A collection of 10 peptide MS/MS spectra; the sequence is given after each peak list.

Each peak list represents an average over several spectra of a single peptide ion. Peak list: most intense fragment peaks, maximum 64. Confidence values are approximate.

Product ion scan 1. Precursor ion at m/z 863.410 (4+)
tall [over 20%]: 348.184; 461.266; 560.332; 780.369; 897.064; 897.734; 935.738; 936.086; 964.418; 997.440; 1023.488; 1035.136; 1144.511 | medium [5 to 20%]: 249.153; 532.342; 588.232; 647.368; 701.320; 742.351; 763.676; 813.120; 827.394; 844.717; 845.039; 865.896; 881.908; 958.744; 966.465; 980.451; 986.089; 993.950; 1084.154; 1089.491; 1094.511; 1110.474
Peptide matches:
  AIYIVSDGTGWTAEHSVNAALGQFEHC[+57.0215]FVDR | strong, 90%
Interpreted peaks:
y15^2+	881.908
y17^2+	993.950
y20^2+	1144.511
y24^3+	897.064
y26^3+	964.418
y27^3+	997.440
y28^3+	1035.136
y29^3+	1089.491
b3	348.184
b4	461.266
b5	560.332
b6	647.368
a5	532.342

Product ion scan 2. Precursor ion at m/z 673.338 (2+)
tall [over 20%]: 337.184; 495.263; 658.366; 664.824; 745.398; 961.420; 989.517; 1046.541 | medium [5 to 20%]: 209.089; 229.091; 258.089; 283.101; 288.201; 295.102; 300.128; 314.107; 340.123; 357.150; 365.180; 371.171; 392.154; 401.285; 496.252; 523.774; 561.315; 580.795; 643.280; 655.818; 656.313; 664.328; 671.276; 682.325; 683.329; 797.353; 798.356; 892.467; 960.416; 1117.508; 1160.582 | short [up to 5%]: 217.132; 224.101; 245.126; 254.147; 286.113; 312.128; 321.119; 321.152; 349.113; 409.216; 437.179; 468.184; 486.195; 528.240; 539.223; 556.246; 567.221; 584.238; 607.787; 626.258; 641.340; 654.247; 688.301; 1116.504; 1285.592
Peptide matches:
  ANNGPFSPC[+57.0215]ILR | very strong, 99%
Interpreted peaks:
y2	288.201
y3	401.285
y4	561.315
y5	658.366
y6	745.398
y7	892.467
y8	989.517
y8^2+	495.263
y9	1046.541
y9^2+	523.774
y10	1160.582
y10^2+	580.795
b3	300.128
b4	357.150
b7	688.301
y5-NH3	641.340
b3-NH3	283.101
b4-NH3	340.123
b5-NH3	437.179
b6-NH3	584.238
b7-NH3	671.276
p-H2O^2+	664.328
p-NH3^2+	664.824
int(PF-CO)	217.132
int(NN)	229.091
int(PF)	245.126
int(PC[+57.0215])	258.089
int(NNG)	286.113
int(PC[+57.0215]I)	371.171

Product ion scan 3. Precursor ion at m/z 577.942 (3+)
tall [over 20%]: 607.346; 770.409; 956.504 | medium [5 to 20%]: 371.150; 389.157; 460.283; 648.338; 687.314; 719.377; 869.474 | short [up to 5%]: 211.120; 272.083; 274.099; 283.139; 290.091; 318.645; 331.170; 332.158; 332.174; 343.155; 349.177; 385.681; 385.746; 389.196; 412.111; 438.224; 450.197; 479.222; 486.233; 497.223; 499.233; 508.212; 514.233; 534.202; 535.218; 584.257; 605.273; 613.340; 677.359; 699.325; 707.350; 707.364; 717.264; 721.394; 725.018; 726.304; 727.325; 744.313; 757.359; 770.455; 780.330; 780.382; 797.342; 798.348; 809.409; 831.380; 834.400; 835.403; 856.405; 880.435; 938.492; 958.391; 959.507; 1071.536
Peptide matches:
  AFTHGPDATDAWLW[+15.9949]K | strong, 90%
Interpreted peaks:
y2	349.177
y4	648.338
y5	719.377
y6	834.400
y13^2+	757.359
b5	514.233
b7	726.304
b8	797.342
y2-H2O	331.170
y2-NH3	332.158
a5	486.233

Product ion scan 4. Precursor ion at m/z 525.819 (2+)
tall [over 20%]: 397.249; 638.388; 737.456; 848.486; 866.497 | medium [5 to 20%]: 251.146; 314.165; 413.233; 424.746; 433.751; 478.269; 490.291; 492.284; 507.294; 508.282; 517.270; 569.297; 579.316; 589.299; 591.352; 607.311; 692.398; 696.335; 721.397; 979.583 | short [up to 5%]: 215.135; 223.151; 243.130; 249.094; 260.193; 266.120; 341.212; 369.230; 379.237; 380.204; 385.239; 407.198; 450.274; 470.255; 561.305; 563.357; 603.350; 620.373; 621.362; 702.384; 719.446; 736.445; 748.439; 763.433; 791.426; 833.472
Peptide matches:
  ALEVIQHLK | very strong, 99%
Interpreted peaks:
y2	260.193
y3	397.249
y5	638.388
y6	737.456
y6^2+	369.230
y7	866.497
y7^2+	433.751
y8	979.583
y8^2+	490.291
b3	314.165
b4	413.233
b7	791.426
y3-H2O	379.237
y4-H2O	507.294
y4-NH3	508.282
y5-NH3	621.362
y7-H2O	848.486
y7-H2O^2+	424.746
a4	385.239
a7	763.433
int(LE-CO)	215.135
int(HL-CO)	223.151
int(LE)	243.130
int(HL)	251.146
int(QH)	266.120
int(VIQ)	341.212
int(EVIQ)	470.255
int(VIQH)	478.269
int(IQHL)	492.284

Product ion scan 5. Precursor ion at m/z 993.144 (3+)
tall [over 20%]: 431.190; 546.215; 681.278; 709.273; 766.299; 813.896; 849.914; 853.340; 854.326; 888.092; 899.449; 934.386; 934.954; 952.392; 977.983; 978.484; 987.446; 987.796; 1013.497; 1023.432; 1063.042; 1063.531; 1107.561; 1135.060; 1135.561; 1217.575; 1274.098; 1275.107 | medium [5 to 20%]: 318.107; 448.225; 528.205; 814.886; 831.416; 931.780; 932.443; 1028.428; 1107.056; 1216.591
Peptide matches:
  ADMLDYGSVASAVAGC[+57.0215]QGVFHVASPVPSGK | strong, 90%
Interpreted peaks:
y16^2+	813.896
y20^2+	977.983
y21^2+	1013.497
y22^2+	1063.042
y24^2+	1135.060
y25^2+	1216.591
y26^2+	1274.098
b3	318.107
b4	431.190
b5	546.215
b6	709.273
b7	766.299
b9	952.392
b10	1023.432
b5-H2O	528.205
b9-H2O	934.386
a6	681.278
p-NH3^3+	987.446
y20^2+ 13C	978.484
p-NH3^3+ 13C	987.796
y22^2+ 13C	1063.531
y24^2+ 13C	1135.561

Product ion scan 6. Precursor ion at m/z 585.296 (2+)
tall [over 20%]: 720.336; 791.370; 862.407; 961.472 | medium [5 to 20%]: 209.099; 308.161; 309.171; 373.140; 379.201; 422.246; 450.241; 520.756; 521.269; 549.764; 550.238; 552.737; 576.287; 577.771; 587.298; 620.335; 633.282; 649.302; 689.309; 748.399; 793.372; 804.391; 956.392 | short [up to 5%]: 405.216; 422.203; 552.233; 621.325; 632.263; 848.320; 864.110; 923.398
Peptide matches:
  AHVAAAVAGC[+57.0215]SR | very strong, 99%
Interpreted peaks:
y5	550.238
y6	649.302
y7	720.336
y8	791.370
y9	862.407
y10	961.472
y11^2+	549.764
b2	209.099
b3	308.161
b4	379.201
b5	450.241
b6	521.269
b7	620.335
b9	748.399
y6-NH3	632.263
a5	422.246
p-H2O^2+	576.287

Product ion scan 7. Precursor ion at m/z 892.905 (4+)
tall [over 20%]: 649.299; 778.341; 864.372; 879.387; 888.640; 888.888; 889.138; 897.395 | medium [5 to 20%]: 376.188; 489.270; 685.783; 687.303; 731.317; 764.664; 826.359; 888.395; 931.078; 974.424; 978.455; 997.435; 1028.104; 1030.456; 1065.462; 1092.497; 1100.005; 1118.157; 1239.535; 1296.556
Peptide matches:
  AFFDVHDQEGSHPGGVHLEMTGQNVTEC[+57.0215]IGGSR | strong, 90%
Interpreted peaks:
y4	376.188
y5	489.270
y6	649.299
y7	778.341
y8	879.387
y9	978.455
y10	1092.497
y21^2+	1100.005
b12^2+	685.783
b19^2+	1030.456
b19^3+	687.303
b21^3+	764.664
b23^3+	826.359
b24^3+	864.372
b25^3+	897.395
b26^3+	931.078
y25-NH3^2+	1296.556
p-H2O^4+	888.395
p-NH3^4+	888.640
p-NH3^4+ 13C	888.888
p-NH3^4+ 13C2	889.138

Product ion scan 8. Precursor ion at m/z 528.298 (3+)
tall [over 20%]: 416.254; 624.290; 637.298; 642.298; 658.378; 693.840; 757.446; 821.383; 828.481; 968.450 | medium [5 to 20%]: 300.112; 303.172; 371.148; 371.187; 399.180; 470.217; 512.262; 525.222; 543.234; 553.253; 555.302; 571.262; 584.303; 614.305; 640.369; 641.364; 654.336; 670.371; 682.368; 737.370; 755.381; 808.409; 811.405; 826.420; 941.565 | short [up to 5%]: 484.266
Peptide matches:
  ATAPSDVLAVELLQR | very strong, 99%
Interpreted peaks:
y2	303.172
y3	416.254
y5	658.378
y6	757.446
y7	828.481
y8	941.565
y12^2+	670.371
b6	543.234
b7	642.298
b8	755.381
b9	826.420
y5-H2O	640.369
b6-H2O	525.222
b7-H2O	624.290
b8-H2O	737.370
b9-H2O	808.409
a7	614.305
int(PSD)	300.112
int(APSD)	371.148
int(PSDV)	399.180
int(ELLQ)	484.266
int(PSDVL)	512.262
y5-H2O 13C	641.364

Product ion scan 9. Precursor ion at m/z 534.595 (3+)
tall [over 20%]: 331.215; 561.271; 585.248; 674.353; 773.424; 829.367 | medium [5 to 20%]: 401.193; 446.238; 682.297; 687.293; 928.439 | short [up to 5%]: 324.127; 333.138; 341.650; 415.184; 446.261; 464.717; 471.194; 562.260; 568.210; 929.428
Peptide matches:
  ADHFNPFVLDDGVR | very strong, 99%
Interpreted peaks:
y3	331.215
y4	446.238
y5	561.271
y6	674.353
y7	773.424
b3	324.127
b4	471.194
b5	585.248
b6	682.297
b6^2+	341.650
b7	829.367
b7^2+	415.184
b8	928.439
b8^2+	464.717
b5-NH3	568.210
b6-NH3^2+	333.138
b8 13C	929.428

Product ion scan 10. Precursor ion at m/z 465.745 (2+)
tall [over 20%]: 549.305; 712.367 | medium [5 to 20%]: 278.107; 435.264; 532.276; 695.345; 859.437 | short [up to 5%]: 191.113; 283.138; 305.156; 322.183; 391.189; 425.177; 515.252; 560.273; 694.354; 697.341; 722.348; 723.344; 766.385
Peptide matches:
  AFYNLFR | very strong, 99%
Interpreted peaks:
y2	322.183
y3	435.264
y4	549.305
y5	712.367
y6	859.437
y2-NH3	305.156
y4-NH3	532.276
y5-NH3	695.345
a2	191.113
int(YN)	278.107
int(YNL)	391.189
int(FYN)	425.177

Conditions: The sample is from Zea mays. The fragments were produced by CID.